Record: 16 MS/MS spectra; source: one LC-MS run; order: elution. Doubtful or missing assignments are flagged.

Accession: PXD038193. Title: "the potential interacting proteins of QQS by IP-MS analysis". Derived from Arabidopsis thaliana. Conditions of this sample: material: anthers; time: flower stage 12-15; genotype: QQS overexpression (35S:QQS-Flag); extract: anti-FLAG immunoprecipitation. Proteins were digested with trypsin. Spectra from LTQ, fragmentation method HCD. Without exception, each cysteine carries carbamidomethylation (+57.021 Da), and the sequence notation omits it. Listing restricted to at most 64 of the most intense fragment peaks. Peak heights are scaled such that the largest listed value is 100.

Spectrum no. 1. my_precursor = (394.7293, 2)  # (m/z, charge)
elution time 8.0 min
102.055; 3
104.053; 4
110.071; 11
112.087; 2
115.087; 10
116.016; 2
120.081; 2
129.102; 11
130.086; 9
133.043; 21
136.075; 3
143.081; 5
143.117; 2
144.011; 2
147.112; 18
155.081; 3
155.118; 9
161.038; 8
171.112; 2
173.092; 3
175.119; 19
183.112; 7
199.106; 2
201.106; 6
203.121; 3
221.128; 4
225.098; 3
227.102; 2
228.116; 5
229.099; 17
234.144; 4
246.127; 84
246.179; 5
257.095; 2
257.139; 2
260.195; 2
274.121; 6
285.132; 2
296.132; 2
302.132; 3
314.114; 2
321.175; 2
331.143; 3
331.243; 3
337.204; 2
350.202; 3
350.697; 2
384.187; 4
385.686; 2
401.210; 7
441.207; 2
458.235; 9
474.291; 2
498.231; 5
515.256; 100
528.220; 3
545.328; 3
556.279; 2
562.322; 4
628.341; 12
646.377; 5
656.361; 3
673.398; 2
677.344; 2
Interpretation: AATAEVVK
P(correct): 90%
Other possibilities: -
Measured neutral mass: 787.444 Da
Order not fixed by the main ion series: E5-V6
Fragment matches: 147.112 = y1 | 246.179 = y2 | 474.291 = y4 | 545.328 = y5 | 646.377 = y6 | 143.081 = b2 | 129.102 = y1-H2O | 130.086 = y1-NH3 | 350.202 = y7-H2O^2+ | 350.697 = y7-NH3^2+ | 115.087 = a2 | 102.055 = Imm-E

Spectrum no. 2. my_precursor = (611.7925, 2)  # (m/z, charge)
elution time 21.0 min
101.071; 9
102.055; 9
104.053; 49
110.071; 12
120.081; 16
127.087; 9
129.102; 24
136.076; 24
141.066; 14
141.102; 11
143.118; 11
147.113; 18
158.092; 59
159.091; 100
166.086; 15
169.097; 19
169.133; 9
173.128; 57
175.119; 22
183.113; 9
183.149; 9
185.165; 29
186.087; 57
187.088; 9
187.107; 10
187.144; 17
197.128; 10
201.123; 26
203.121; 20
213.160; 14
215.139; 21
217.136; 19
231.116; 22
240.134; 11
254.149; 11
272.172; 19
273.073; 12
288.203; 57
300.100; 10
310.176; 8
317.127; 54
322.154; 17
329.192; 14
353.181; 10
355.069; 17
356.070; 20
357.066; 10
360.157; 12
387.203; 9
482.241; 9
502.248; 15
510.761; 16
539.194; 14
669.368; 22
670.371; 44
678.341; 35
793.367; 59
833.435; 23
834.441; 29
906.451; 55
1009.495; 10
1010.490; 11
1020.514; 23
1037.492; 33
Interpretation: NAMLDSSTDLR
P(correct): 99%
Other possibilities: -
Measured neutral mass: 1221.570 Da
Order not fixed by the main ion series: N1-A2, S6-D9
Fragment matches: 175.119 = y1 | 288.203 = y2 | 678.341 = y6 | 793.367 = y7 | 906.451 = y8 | 1037.492 = y9 | 186.087 = b2 | 317.127 = b3 | 300.100 = b3-NH3 | 158.092 = a2 | 360.157 = int. MLD | 104.053 = Imm-M | 187.088 = b2 13C

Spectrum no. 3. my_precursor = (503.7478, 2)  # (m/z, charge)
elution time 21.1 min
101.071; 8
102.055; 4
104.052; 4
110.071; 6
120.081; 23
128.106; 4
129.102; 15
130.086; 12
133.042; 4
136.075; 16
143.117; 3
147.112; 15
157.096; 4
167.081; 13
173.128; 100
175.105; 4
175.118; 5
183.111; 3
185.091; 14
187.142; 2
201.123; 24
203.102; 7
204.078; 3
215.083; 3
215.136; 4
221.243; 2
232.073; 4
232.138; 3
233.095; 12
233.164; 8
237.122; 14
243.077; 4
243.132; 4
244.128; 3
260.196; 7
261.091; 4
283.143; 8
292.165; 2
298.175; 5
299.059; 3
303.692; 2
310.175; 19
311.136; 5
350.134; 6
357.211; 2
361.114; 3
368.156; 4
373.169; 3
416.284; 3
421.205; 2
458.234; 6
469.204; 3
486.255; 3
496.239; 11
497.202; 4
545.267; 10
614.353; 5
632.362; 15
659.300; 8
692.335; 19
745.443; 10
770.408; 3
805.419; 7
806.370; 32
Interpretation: TVFYGEYK
P(correct): 99%
Other possibilities: -
Measured neutral mass: 1005.481 Da
Order not fixed by the main ion series: T1-V2, G5-E6
Fragment matches: 147.112 = y1 | 310.175 = y2 | 496.239 = y4 | 659.300 = y5 | 806.370 = y6 | 201.123 = b2 | 129.102 = y1-H2O | 130.086 = y1-NH3 | 292.165 = y2-H2O | 421.205 = y3-H2O | 183.111 = b2-H2O | 173.128 = a2 | 283.143 = int. FY-CO | 311.136 = int. FY | 350.134 = int. YGE | 497.202 = int. FYGE | 102.055 = Imm-E | 120.081 = Imm-F | 136.075 = Imm-Y

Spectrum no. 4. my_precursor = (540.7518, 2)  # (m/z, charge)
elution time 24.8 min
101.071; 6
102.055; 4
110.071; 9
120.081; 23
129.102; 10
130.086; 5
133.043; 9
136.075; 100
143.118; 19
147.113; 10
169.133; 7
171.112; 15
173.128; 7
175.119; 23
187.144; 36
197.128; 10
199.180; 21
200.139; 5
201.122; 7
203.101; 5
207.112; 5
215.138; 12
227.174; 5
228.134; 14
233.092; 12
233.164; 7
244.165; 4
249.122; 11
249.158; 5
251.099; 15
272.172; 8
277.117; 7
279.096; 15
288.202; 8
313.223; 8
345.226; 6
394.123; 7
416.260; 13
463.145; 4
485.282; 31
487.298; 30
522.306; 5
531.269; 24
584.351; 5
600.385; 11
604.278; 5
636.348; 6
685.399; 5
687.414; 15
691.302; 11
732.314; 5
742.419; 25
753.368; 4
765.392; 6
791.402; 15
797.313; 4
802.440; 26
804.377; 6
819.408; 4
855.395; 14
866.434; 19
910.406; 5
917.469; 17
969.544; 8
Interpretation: VALDDMSMAK
P(correct): 80%
Other possibilities: -
Measured neutral mass: 1079.489 Da
Fragment matches: 147.113 = y1 | 797.313 = y7 | 910.406 = y8 | 171.112 = b2 | 732.314 = b7 | 129.102 = y1-H2O | 130.086 = y1-NH3 | 200.139 = y2-H2O | 201.122 = y2-NH3 | 143.118 = a2
Probably co-isolated: YDDSLAAGLR (2+, m/z 540.77): 175.119 = y1 | 279.096 = b2 | 288.202 = y2 | 345.226 = y3 | 394.123 = b3 | 416.260 = y4 | 487.298 = y5 | 687.414 = y7 | 802.440 = y8 | 917.469 = y9

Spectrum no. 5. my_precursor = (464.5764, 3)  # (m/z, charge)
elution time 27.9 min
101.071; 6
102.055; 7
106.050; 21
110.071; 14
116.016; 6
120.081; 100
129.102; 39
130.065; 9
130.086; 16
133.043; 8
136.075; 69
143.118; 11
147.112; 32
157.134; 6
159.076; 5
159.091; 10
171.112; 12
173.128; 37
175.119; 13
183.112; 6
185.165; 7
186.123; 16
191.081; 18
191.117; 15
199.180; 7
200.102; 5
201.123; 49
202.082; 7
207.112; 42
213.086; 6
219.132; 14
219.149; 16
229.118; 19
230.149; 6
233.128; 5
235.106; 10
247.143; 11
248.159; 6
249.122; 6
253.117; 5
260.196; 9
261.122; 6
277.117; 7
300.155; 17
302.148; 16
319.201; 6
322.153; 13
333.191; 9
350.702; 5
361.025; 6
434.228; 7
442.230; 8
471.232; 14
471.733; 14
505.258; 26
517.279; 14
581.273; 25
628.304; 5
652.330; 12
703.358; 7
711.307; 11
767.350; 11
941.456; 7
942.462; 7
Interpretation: KTPDLNAFADATK
P(correct): 99%
Other possibilities: -
Measured neutral mass: 1390.707 Da
Order not fixed by the main ion series: K1-T2, P3-D4, L5-A7
Fragment matches: 147.112 = y1 | 248.159 = y2 | 319.201 = y3 | 434.228 = y4 | 505.258 = y5 | 652.330 = y6 | 230.149 = b2 | 442.230 = b4 | 129.102 = y1-H2O | 130.086 = y1-NH3 | 941.456 = b9-NH3 | 471.232 = b9-NH3^2+ | 120.081 = Imm-F | 471.733 = b9-NH3^2+ 13C | 942.462 = b9-NH3 13C

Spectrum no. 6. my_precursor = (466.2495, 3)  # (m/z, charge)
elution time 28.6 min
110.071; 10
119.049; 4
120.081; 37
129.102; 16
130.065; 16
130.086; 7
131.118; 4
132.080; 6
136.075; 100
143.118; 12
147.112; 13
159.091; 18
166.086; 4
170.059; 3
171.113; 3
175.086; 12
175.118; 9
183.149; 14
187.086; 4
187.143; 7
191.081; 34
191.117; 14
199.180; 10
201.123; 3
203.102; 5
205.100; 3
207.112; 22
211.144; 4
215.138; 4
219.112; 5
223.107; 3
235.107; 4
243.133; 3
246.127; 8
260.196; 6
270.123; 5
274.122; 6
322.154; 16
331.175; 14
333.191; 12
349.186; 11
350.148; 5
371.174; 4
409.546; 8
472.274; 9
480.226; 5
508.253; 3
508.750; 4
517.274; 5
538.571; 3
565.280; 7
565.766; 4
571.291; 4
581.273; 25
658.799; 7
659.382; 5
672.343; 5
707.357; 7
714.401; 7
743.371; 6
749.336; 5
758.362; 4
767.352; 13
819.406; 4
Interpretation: GIPICIATGTHTR
P(correct): 90%
Other possibilities: -
Measured neutral mass: 1395.727 Da
Order not fixed by the main ion series: G1-I2, P3-I4, C5-I6, G9-T10, H11-T12
Fragment matches: 175.118 = y1 | 207.112 = y3^2+ | 571.291 = y5 | 672.343 = y6 | 743.371 = y7 | 508.750 = y9^2+ | 409.546 = y11^3+ | 171.113 = b2 | 143.118 = a2 | 110.071 = Imm-H

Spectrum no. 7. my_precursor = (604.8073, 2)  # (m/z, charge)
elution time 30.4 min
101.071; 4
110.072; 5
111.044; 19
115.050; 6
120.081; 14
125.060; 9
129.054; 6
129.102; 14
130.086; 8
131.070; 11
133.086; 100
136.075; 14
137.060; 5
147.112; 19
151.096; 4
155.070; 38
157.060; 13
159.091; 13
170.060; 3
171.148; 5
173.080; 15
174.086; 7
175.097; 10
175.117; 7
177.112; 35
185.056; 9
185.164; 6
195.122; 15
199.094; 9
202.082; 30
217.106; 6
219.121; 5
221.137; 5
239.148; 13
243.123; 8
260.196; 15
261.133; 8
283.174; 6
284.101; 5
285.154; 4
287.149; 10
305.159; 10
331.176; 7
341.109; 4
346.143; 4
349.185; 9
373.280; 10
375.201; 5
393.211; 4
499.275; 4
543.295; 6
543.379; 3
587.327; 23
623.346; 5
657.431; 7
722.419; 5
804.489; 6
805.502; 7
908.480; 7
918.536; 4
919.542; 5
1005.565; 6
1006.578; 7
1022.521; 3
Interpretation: WNGEVYATIR
P(correct): 90%
Other possibilities: -
Measured neutral mass: 1207.600 Da
Order not fixed by the main ion series: G3-E4, Y6-I9
Fragment matches: 175.117 = y1 | 623.346 = y5 | 722.419 = y6 | 908.480 = y8 | 1022.521 = y9 | 284.101 = b2-NH3 | 136.075 = Imm-Y | 159.091 = Imm-W

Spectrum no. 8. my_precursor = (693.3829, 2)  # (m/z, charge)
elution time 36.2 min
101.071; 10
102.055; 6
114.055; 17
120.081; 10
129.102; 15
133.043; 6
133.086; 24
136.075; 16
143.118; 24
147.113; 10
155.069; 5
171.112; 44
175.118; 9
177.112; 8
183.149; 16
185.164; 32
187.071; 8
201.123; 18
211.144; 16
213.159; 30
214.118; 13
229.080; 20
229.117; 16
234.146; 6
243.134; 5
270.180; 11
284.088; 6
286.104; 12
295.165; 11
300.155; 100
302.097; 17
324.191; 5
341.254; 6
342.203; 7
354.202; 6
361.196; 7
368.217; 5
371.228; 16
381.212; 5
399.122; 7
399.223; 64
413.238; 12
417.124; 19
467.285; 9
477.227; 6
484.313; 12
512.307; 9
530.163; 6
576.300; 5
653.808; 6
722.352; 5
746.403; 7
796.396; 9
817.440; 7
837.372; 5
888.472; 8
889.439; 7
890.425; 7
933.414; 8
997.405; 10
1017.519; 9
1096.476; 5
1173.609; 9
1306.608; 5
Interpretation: LVGVEAAGLGLDSGK
P(correct): 99%
Other possibilities: -
Measured neutral mass: 1384.751 Da
Order not fixed by the main ion series: L1-V2, G8-L9, G10-G14
Fragment matches: 147.113 = y1 | 576.300 = y6 | 746.403 = y8 | 817.440 = y9 | 888.472 = y10 | 1017.519 = y11 | 1173.609 = y13 | 213.159 = b2 | 270.180 = b3 | 129.102 = y1-H2O | 185.164 = a2 | 102.055 = Imm-E

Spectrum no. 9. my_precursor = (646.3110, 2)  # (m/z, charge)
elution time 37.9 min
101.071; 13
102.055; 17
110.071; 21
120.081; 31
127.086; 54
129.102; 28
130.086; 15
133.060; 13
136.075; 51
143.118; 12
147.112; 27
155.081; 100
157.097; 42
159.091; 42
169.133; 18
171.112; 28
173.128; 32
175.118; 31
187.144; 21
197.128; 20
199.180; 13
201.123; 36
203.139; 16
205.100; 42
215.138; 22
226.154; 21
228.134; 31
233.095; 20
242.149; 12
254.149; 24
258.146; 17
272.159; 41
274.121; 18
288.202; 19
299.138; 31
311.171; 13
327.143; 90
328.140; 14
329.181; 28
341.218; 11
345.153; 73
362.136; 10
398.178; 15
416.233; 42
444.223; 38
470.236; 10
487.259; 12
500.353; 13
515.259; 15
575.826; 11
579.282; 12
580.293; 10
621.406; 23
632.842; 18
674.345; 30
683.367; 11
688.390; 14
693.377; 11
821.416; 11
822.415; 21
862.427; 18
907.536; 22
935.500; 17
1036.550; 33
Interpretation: GSEACVLEDLAK
P(correct): 60%
Other possibilities: -
Measured neutral mass: 1290.607 Da
Fragment matches: 147.112 = y1 | 688.390 = y6 | 129.102 = y1-H2O | 130.086 = y1-NH3 | 201.123 = y2-NH3 | 102.055 = Imm-E

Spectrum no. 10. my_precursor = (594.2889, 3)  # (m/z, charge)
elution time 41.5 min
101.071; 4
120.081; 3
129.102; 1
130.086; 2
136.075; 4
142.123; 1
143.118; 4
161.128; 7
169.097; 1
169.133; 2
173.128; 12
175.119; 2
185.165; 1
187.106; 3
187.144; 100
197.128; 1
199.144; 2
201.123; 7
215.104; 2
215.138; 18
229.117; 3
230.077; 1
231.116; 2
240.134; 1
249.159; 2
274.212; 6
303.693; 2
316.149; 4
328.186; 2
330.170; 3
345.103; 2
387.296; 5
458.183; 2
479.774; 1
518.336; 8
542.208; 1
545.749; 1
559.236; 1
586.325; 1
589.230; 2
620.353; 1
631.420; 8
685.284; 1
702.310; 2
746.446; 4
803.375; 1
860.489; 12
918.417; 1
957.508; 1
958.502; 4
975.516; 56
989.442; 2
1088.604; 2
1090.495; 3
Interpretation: SLDVLYTADDVYNHR
P(correct): 90%
Other possibilities: -
Measured neutral mass: 1779.845 Da
Order not fixed by the main ion series: S1-L2, V4-Y6, D10-H14
Fragment matches: 175.119 = y1 | 803.375 = y6 | 918.417 = y7 | 989.442 = y8 | 1090.495 = y9 | 545.749 = y9^2+ | 201.123 = b2 | 316.149 = b3 | 173.128 = a2 | 136.075 = Imm-Y

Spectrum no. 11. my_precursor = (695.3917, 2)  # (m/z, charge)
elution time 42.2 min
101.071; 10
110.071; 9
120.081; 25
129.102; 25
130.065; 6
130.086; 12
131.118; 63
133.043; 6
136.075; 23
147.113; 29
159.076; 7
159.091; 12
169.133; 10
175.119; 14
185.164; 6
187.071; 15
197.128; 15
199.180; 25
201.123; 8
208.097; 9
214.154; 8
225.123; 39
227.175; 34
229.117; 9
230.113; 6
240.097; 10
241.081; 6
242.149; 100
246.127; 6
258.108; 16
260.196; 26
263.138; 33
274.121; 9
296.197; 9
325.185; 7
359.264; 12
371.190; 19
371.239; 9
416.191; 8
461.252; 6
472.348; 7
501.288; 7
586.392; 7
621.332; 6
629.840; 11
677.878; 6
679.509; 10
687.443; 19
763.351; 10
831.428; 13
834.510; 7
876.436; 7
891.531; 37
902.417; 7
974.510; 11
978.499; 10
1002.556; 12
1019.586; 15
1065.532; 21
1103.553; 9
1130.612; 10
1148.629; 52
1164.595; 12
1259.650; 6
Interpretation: LQEQGFTNLVLK
P(correct): 99%
Other possibilities: -
Measured neutral mass: 1388.769 Da
Order not fixed by the main ion series: L1-Q2
Fragment matches: 147.113 = y1 | 260.196 = y2 | 359.264 = y3 | 472.348 = y4 | 586.392 = y5 | 687.443 = y6 | 834.510 = y7 | 891.531 = y8 | 1019.586 = y9 | 1148.629 = y10 | 242.149 = b2 | 371.190 = b3 | 129.102 = y1-H2O | 130.086 = y1-NH3 | 1002.556 = y9-NH3 | 501.288 = y9-H2O^2+ | 1130.612 = y10-H2O | 1259.650 = y11-NH3 | 629.840 = y11-H2O^2+ | 225.123 = b2-NH3 | 214.154 = a2 | 230.113 = int. QE-CO | 240.097 = int. QE-H2O | 258.108 = int. QE | 101.071 = Imm-Q | 120.081 = Imm-F

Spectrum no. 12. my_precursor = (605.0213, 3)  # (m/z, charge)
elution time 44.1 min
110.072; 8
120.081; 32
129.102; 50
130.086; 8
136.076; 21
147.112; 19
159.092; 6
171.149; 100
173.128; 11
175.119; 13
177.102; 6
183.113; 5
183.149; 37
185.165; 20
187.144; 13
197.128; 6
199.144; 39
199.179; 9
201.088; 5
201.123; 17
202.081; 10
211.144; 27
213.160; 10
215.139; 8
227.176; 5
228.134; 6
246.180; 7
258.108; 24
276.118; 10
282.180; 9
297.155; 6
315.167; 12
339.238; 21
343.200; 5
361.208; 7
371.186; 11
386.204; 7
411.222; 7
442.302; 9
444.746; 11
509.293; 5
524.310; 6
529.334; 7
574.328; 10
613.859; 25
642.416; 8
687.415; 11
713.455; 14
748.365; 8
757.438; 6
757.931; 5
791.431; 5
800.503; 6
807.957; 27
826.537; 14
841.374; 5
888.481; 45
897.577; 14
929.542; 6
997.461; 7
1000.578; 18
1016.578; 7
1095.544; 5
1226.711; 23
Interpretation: VVTSSIPIKPPEFATVK
P(correct): 99%
Other possibilities: -
Measured neutral mass: 1812.042 Da
Order not fixed by the main ion series: S4-I6, P7-I8, P11-T15
Fragment matches: 147.112 = y1 | 246.180 = y2 | 791.431 = y7 | 888.481 = y8 | 444.746 = y8^2+ | 1016.578 = y9 | 1226.711 = y11 | 613.859 = y11^2+ | 757.438 = y14^2+ | 807.957 = y15^2+ | 199.144 = b2 | 129.102 = y1-H2O | 130.086 = y1-NH3 | 201.123 = y4-NH3^2+ | 282.180 = b3-H2O | 171.149 = a2 | 183.149 = int. IP-CO | 211.144 = int. IP | 258.108 = int. TSS-H2O | 276.118 = int. TSS | 339.238 = int. PIK | 120.081 = Imm-F

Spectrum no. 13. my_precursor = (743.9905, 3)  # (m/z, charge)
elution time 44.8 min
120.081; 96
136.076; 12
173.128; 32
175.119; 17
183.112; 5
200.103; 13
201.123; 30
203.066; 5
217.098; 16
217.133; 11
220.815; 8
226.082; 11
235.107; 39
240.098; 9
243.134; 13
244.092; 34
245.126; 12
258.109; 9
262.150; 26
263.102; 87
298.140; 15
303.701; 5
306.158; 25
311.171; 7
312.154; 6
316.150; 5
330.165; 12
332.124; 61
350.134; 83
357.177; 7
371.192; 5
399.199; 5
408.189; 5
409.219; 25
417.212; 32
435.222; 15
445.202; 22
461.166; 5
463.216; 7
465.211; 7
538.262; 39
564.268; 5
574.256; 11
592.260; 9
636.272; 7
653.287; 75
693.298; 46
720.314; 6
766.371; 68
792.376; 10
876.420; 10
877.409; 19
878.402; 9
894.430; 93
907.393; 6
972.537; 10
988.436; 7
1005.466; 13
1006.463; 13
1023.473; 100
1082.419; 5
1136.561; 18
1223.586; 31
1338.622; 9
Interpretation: ENIPFYGIDCNDVGTNDMR
P(correct): 90%
Other possibilities: -
Measured neutral mass: 2228.950 Da
Order not fixed by the main ion series: E1-N2, P4-N11, D12-V13, T15-D17
Fragment matches: 175.119 = y1 | 306.158 = y2 | 636.272 = y5 | 693.298 = y6 | 907.393 = y8 | 244.092 = b2 | 357.177 = b3 | 226.082 = b2-H2O | 408.189 = int. PFY | 465.211 = int. PFYG | 120.081 = Imm-F | 136.076 = Imm-Y
Probably co-isolated: FDSLEQLDEFSR (2+, m/z 743.34): 262.150 = y2 | 263.102 = b2 | 350.134 = b3 | 409.219 = y3 | 463.216 = b4 | 538.262 = y4 | 592.260 = b5 | 653.287 = y5 | 720.314 = b6 | 766.371 = y6 | 894.430 = y7 | 1023.473 = y8 | 1136.561 = y9 | 1223.586 = y10 | 1338.622 = y11

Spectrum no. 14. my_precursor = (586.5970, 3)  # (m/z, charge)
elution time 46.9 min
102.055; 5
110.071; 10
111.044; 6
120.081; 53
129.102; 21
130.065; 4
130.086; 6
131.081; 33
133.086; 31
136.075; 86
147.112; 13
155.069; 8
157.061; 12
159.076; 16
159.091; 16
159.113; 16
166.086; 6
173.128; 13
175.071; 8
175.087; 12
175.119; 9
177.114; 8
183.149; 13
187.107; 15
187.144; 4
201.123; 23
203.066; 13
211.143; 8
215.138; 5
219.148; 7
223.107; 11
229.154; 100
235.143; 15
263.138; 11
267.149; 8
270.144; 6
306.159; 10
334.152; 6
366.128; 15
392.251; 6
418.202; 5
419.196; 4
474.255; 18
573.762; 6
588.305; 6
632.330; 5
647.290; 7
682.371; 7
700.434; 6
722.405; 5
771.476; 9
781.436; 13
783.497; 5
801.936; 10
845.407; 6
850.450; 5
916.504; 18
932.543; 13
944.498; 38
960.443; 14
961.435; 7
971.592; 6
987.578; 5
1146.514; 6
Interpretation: SDYVFWDSFHPTEK
P(correct): 99%
Other possibilities: -
Measured neutral mass: 1756.769 Da
Order not fixed by the main ion series: S1-D2, S8-F9, P11-E13
Fragment matches: 147.112 = y1 | 474.255 = y4 | 306.159 = y5^2+ | 845.407 = y7 | 960.443 = y8 | 1146.514 = y9 | 573.762 = y9^2+ | 647.290 = y10^2+ | 203.066 = b2 | 366.128 = b3 | 129.102 = y1-H2O | 130.086 = y1-NH3 | 175.071 = a2 | 102.055 = Imm-E | 110.071 = Imm-H | 120.081 = Imm-F | 136.075 = Imm-Y | 159.091 = Imm-W

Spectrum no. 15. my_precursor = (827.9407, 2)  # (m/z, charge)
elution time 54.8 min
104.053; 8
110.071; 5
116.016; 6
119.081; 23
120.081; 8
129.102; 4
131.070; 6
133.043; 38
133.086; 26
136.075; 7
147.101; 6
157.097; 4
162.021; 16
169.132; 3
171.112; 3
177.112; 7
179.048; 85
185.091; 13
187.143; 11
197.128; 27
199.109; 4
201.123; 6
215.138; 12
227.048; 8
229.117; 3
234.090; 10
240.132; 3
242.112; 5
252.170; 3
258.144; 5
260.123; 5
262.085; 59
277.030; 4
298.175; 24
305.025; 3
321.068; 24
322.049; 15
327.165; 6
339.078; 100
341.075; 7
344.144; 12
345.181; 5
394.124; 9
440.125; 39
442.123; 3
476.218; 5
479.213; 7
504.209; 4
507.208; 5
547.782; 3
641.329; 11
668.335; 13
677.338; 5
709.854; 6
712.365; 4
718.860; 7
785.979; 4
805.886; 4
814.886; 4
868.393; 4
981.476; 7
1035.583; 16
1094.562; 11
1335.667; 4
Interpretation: LDDYLPILAPFYSK
P(correct): 90%
Other possibilities: -
Measured neutral mass: 1653.867 Da
Order not fixed by the main ion series: L1-D2, P6-L8, P10-K14
Fragment matches: 641.329 = y5 | 712.365 = y6 | 1035.583 = y9 | 229.117 = b2 | 344.144 = b3 | 507.208 = b4 | 129.102 = y1-H2O | 201.123 = a2 | 479.213 = a4 | 120.081 = Imm-F | 136.075 = Imm-Y

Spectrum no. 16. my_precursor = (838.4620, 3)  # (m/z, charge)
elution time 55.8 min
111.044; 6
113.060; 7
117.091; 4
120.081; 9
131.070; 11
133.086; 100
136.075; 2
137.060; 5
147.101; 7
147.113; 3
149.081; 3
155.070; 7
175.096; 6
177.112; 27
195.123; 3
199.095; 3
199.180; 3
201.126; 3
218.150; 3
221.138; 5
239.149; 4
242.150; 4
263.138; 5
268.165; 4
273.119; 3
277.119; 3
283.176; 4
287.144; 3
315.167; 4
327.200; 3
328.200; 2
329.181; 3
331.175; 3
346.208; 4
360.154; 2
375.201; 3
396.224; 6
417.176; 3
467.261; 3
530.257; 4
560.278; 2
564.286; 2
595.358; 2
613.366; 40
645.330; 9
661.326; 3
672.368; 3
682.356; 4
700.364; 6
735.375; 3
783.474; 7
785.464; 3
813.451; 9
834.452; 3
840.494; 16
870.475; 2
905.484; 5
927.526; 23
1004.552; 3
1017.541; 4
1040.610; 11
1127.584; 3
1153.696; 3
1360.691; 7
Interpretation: LGPFDGLIGFSQGAILSGGLPGLQAK
P(correct): 99%
Other possibilities: -
Measured neutral mass: 2512.364 Da
Order not fixed by the main ion series: L1-P3, F4-D5, G6-L7, S11-A14, G19-L20, P21-L23
Fragment matches: 147.113 = y1 | 218.150 = y2 | 346.208 = y3 | 613.366 = y6 | 783.474 = y8 | 840.494 = y9 | 927.526 = y10 | 1040.610 = y11 | 1153.696 = y12 | 268.165 = b3 | 530.257 = b5 | 700.364 = b7 | 813.451 = b8 | 870.475 = b9 | 1017.541 = b10 | 1360.691 = b14 | 201.126 = y2-NH3 | 328.200 = y3-H2O | 329.181 = y3-NH3 | 682.356 = b7-H2O | 672.368 = a7 | 242.150 = int. GAI | 273.119 = int. SQG | 315.167 = int. LSGG | 360.154 = int. PFD | 396.224 = int. PGLQ | 417.176 = int. GPFD | 467.261 = int. PGLQA | 120.081 = Imm-F